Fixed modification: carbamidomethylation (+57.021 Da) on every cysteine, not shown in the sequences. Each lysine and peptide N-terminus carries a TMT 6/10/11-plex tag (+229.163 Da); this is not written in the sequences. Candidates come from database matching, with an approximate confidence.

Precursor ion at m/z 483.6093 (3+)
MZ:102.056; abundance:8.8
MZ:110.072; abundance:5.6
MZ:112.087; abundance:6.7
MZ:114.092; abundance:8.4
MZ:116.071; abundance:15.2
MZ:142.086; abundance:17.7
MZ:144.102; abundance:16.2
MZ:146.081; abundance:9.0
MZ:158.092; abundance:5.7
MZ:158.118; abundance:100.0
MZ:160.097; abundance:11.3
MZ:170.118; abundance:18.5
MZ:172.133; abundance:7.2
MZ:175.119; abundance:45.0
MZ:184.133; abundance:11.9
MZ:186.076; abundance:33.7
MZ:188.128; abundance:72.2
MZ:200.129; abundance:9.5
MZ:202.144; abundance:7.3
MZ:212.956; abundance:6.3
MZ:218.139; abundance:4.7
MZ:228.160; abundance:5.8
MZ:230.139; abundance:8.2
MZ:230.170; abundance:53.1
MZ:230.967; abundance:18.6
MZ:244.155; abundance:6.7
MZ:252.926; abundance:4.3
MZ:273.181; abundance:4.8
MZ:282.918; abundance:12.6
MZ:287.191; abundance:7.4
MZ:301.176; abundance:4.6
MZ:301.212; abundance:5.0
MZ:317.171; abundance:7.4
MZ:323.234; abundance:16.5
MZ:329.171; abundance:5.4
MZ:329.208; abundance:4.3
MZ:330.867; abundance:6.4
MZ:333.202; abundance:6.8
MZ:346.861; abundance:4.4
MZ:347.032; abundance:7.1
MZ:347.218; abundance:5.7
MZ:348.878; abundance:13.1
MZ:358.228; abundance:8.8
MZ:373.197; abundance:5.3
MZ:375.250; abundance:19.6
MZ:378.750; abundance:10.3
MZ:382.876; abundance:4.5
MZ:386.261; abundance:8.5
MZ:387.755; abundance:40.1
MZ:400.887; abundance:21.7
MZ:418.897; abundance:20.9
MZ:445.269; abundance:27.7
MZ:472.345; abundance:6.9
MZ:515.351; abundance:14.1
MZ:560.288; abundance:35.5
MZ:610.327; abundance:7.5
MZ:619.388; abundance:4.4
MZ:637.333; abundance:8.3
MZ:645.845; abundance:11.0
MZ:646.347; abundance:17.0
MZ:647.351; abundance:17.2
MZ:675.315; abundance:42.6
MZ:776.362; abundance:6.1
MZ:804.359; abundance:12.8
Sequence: GASDDEIKR [almost certain]
Modified residues: only the fixed ones
Calculated mass: 1447.8037 Da
Precursor mass error: +1.7 ppm
Organism: Mus musculus
Annotated peaks:
  102.056 imm E
  112.087 imm R-NH3
  158.092 y1-NH3+
  175.119 y1+
  230.170 tag ion
  287.191 b1+
  323.234 y3++
  358.228 b2+
  378.750 y4-H2O++
  387.755 y4++
  515.351 y2-NH3+
  560.288 b4+
  675.315 b5+
  776.362 a6+
  804.359 b6+

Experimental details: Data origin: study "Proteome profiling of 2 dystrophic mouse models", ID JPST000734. The sample is from Mus musculus. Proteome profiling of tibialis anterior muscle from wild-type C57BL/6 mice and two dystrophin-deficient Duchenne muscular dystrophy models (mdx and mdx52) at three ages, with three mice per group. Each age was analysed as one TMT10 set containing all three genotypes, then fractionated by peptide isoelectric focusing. The sample: strain: C57BL/6 background; material: tibialis anterior muscle; health: mixed: healthy and Duchenne muscular dystrophy models; time: 80 weeks of age; multiplexed genotypes: wild type, mdx, mdx52 (3 mice each); fraction: IEF fraction 51. Cleavage enzyme: trypsin. The peptide ions were fragmented by HCD; the mass spectrometer was Q Exactive.